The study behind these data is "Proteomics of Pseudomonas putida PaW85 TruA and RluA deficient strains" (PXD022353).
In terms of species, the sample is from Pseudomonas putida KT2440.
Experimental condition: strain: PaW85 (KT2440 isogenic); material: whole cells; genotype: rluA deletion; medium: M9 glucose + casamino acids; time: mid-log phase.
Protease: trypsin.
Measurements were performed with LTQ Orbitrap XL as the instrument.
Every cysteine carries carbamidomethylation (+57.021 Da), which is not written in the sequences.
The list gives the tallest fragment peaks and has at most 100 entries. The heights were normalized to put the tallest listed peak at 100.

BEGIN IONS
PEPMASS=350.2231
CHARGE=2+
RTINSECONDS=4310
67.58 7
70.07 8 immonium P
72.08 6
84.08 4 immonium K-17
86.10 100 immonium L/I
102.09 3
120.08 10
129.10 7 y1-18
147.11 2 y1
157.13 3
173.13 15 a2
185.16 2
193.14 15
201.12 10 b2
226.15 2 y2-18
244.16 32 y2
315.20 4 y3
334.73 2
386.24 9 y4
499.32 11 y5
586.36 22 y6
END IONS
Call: LSLAAPK
Reliability: very strong, 99%
Next best: none
Modifications: none | Formula: C32H58N8O9 | Theoretical neutral mass: 698.4327 Da | Error: -1.5 ppm | Cleavages seen: 6 of 6 | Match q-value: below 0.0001 | Precursor neutral mass: 698.432 Da | Order taken from the database: none